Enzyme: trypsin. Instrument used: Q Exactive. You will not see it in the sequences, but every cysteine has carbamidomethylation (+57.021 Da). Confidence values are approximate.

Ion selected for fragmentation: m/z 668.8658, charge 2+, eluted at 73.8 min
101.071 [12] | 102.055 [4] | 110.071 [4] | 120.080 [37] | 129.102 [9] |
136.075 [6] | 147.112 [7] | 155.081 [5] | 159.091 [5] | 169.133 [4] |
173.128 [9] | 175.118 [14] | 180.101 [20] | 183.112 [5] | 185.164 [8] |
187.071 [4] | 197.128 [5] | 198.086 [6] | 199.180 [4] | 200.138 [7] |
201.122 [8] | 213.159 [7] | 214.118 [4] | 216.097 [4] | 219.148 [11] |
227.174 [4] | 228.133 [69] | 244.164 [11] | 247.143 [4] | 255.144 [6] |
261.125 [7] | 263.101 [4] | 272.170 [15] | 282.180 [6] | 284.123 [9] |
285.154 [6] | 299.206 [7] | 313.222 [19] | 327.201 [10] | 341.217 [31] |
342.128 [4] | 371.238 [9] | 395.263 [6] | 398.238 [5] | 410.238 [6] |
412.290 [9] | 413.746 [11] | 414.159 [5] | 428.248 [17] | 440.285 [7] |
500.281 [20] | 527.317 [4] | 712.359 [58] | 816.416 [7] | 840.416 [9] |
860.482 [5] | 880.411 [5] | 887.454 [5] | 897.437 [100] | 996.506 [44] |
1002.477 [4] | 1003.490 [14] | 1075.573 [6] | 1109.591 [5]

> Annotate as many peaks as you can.
101.071  immonium Q
102.055  immonium E
169.133  internal VP-CO
175.118  y1
185.164  internal LV-CO
197.128  internal VP
199.180  internal LL-CO
200.138  a3
213.159  internal LV
227.174  internal LL
228.133  b3
255.144  y2-NH3
272.170  y2
285.154  internal VGQ
313.222  a4
341.217  b4
342.128  internal PDE
371.238  y3
398.238  internal LVGQ
412.290  a5
440.285  b5
500.281  y4
712.359  y6
840.416  y7
880.411  y8-NH3
897.437  y8
996.506  y9
1109.591  y10

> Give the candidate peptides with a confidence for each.
GGLLVGQPDEVPR (prob. 0.99)

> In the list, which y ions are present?
y1, y2, y3, y4, y6, y7, y8, y9 and y10.

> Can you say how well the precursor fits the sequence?
+1.8 ppm, based on a calculated m/z of 668.8646.